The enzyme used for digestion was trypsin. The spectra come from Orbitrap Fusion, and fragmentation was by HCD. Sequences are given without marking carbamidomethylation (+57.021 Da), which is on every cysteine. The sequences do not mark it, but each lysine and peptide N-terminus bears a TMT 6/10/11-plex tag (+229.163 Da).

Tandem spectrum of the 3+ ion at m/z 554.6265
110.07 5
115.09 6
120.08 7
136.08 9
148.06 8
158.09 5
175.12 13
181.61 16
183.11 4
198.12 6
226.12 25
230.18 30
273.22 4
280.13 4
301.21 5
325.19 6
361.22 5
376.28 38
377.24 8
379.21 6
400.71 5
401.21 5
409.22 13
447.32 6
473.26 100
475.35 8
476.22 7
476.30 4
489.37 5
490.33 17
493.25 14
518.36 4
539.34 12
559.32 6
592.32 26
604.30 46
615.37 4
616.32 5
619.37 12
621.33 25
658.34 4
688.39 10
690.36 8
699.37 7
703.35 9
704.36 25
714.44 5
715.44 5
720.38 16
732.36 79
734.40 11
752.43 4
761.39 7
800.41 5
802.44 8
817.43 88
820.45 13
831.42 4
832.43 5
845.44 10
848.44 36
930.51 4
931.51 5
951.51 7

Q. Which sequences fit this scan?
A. AGDMQLPQVNGFR, probability 99%

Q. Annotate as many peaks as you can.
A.
| m/z | ion |
|---|---|
| 175.12 | y1 |
| 379.21 | y3 |
| 493.25 | y4 |
| 592.32 | y5 |
| 720.38 | y6 |
| 817.43 | y7 |
| 409.22 | y7²⁺ |
| 930.51 | y8 |
| 604.30 | b4 |
| 732.36 | b5 |
| 845.44 | b6 |
| 158.09 | y1-NH3 |
| 476.22 | y4-NH3 |
| 703.35 | y6-NH3 |
| 800.41 | y7-NH3 |
| 400.71 | y7-NH3²⁺ |
| 704.36 | a5 |
| 198.12 | internal PQ-CO |
| 226.12 | internal PQ |
| 325.19 | internal PQV |
| 120.08 | imm. F |
| 401.21 | y7-NH3²⁺+i |
| 931.51 | y8+i |

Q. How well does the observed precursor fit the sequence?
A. Using the theoretical m/z of 554.6259, one obtains an error of +1.1 ppm.

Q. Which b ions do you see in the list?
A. b4, b5 and b6.

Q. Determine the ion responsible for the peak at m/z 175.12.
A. The peak at m/z 175.12 is assigned to y1, which represents the last residue (R), charge 1+.

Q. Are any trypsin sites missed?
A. No missed sites.